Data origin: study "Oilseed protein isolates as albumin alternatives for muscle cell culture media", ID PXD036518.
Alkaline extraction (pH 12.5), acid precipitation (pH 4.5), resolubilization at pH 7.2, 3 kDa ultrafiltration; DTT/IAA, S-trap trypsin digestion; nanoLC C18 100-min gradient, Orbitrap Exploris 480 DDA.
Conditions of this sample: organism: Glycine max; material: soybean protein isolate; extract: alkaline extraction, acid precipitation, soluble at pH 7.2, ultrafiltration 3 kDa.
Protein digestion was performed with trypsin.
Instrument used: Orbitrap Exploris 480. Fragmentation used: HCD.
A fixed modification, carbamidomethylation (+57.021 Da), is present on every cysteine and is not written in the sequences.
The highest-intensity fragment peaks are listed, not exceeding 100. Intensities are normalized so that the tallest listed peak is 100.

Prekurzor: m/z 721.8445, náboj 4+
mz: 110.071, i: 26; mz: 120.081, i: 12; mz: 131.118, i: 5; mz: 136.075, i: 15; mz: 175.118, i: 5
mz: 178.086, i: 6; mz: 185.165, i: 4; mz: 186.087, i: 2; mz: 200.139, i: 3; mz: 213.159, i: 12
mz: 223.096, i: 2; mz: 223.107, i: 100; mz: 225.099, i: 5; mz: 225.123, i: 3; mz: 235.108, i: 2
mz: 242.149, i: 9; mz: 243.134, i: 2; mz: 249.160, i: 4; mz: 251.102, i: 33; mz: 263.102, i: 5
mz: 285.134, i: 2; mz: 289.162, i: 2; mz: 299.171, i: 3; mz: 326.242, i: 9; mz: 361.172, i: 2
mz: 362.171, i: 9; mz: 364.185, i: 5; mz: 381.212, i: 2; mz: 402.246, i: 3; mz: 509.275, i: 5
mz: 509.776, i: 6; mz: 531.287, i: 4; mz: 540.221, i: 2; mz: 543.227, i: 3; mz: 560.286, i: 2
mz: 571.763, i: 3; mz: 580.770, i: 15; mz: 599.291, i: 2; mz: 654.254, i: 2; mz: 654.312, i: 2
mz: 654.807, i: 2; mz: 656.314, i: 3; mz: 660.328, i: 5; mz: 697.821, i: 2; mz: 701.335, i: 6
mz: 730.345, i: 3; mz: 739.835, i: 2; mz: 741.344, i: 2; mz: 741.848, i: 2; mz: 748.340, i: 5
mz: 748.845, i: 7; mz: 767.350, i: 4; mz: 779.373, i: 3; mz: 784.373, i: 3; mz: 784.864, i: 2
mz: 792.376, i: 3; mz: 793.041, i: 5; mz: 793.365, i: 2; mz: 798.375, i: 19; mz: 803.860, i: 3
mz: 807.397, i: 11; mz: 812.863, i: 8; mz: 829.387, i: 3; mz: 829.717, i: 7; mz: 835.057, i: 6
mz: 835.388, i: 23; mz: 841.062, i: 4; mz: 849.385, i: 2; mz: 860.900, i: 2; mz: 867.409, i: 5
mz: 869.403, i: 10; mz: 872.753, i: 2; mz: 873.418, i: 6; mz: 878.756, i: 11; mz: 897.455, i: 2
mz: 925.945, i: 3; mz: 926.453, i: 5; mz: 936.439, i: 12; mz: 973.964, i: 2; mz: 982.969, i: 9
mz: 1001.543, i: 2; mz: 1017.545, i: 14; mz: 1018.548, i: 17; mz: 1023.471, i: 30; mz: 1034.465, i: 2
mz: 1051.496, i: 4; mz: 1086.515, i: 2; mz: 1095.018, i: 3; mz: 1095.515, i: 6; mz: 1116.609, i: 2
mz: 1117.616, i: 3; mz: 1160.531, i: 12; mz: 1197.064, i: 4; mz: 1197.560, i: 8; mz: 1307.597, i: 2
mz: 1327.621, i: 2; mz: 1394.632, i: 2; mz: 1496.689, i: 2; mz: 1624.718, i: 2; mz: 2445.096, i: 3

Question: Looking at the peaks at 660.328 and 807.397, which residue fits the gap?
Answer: The match is phenylalanine (F): gap 147.069, residue mass 147.068.

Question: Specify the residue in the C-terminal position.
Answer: Arginine, written R.

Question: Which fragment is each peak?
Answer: 175.118 = y1, 289.162 = y2, 402.246 = y3, 531.287 = y4, 660.328 = y5, 807.397 = y6, 936.439 = y7, 1023.471 = y8, 1160.531 = y9, 580.770 = y9²⁺, 1307.597 = y10, 1394.632 = y11, 697.821 = y11²⁺, 748.340 = y12²⁺, 1624.718 = y13, 812.863 = y13²⁺, 869.403 = y14²⁺, 925.945 = y15²⁺, 982.969 = y16²⁺, 1051.496 = y17²⁺, 701.335 = y17³⁺, 1095.018 = y18²⁺, 730.345 = y18³⁺, 779.373 = y19³⁺, 1197.064 = y20²⁺, 798.375 = y20³⁺, 841.062 = y21³⁺, 878.756 = y22³⁺, 251.102 = b2, 364.185 = b3, 1034.465 = b9, 571.763 = y9-H2O²⁺, 739.835 = y12-NH3²⁺, 803.860 = y13-H2O²⁺, 860.900 = y14-NH3²⁺, 973.964 = y16-H2O²⁺, 223.107 = a2, 186.087 = QG internal, 225.099 = SH internal, 225.123 = LE-H2O internal, 235.108 = FS internal, 242.149 = LQ internal, 243.134 = LE internal, 285.134 = FH internal, 299.171 = LQG internal, 110.071 = H immonium, 120.081 = F immonium, 136.075 = Y immonium, 748.845 = y12²⁺ isotope, 926.453 = y15²⁺ isotope, 1095.515 = y18²⁺ isotope, 1197.560 = y20²⁺ isotope

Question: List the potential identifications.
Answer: SYLQGFSHNILETSFHSEFEEINR, probability 0.99

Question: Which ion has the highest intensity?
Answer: The annotation at m/z 223.107 is a2, which stands for the first 2 residues (SY), charge 1+, minus CO.

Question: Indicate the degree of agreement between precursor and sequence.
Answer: Expected m/z 721.8439; deviation +0.9 ppm.

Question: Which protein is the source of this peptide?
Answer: Beta-conglycinin beta subunit 1 (CG-4, P25974, Glycine max), residues 171 to 194 (not unique: other genes encoding it, 3).

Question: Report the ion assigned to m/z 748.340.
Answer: Peak m/z 748.340 -> y12²⁺: the last 12 residues (TSFHSEFEEINR), charge 2+.